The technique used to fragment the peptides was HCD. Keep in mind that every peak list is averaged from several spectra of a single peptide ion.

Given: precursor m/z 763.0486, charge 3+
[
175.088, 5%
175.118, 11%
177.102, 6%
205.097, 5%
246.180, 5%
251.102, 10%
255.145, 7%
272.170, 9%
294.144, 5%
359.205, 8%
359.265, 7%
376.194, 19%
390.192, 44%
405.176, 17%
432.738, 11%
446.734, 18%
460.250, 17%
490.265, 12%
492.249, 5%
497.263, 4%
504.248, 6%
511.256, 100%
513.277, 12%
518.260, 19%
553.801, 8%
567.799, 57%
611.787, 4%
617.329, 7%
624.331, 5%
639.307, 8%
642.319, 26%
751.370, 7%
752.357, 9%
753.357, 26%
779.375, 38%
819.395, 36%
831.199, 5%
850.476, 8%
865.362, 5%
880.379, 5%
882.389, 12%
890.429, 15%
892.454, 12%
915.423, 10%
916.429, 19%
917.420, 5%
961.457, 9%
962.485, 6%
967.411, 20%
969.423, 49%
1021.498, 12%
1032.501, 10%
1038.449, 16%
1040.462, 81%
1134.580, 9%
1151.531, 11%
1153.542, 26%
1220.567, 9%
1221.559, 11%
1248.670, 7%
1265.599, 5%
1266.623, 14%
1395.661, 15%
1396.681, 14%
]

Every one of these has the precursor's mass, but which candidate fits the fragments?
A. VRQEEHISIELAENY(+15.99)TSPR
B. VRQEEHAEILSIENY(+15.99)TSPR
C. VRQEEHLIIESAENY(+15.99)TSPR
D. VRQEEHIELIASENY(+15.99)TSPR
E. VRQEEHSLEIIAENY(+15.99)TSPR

Candidate D.

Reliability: secure
Ion assignments:
175.118	y1
255.145	y2-NH3
272.170	y2
359.205	y3
390.192	b6^2+
446.734	b7^2+
460.250	y4
511.256	b8^2+
513.277	b4
567.799	b9^2+
624.331	b10^2+
639.307	y5
642.319	b5
751.370	a6
753.357	y6
779.375	b6
865.362	y7-NH3
882.389	y7
892.454	b7
969.423	y8
1021.498	b8
1040.462	y9
1134.580	b9
1153.542	y10
1266.623	y11
1395.661	y12
1396.681	y12 isotope